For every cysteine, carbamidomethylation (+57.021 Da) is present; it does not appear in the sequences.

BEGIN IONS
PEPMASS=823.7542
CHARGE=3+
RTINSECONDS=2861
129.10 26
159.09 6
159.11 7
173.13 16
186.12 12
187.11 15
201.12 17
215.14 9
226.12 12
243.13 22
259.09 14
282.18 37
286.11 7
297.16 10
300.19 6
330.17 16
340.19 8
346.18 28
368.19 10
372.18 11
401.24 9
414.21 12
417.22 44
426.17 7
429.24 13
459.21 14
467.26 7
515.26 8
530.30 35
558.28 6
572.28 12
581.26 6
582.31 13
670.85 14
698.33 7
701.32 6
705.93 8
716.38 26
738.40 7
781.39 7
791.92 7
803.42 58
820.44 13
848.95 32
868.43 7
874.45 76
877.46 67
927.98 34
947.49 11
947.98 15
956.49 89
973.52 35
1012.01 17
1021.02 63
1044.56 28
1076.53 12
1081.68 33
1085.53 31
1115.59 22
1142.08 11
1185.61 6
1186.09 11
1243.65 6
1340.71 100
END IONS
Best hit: VSLEEGTGGGGGKPQAAVASWLAGGGR - 99%
Elemental formula: C105H169N33O36; Monoisotopic mass: 2468.2408 Da; Mass error: -0.0 ppm; From protein: Glucoside xylosyltransferase 1 (GXYLT1, Q4G148); Position in protein: 28-54; Measured neutral mass: 2468.241 Da
Annotation:
y4 346.18
y5 417.22
y6 530.30
y7 716.38
y8 803.42
y9 874.45
y10 973.52
y11 1044.56
y12 1115.59
y13 1243.65
y14 1340.71
y14²⁺ 670.85
y17²⁺ 791.92
y18²⁺ 820.44
y19²⁺ 848.95
y20²⁺ 877.46
y21²⁺ 927.98
y22²⁺ 956.49
y23²⁺ 1021.02
y24²⁺ 1085.53
y25²⁺ 1142.08
b2 187.11
b3 300.19
b4 429.24
b5 558.28
y22-H2O²⁺ 947.49
y22-NH3²⁺ 947.98
y23-H2O²⁺ 1012.01
y24-H2O²⁺ 1076.53
b3-H2O 282.18
b7-H2O 698.33
b20-H2O²⁺ 868.43
a2 159.11
a4 401.24
SL-CO internal 173.13
GK internal 186.12
SL internal 201.12
LE-CO internal 215.14
PQ internal 226.12
LE internal 243.13
EE internal 259.09
PQA internal 297.16
SLE internal 330.17
PQAA internal 368.19
LEE internal 372.18
SLEE internal 459.21
PQAAV internal 467.26
Imm-W 159.09

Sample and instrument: Species of origin: Homo sapiens. For these spectra the fragmentation method was HCD.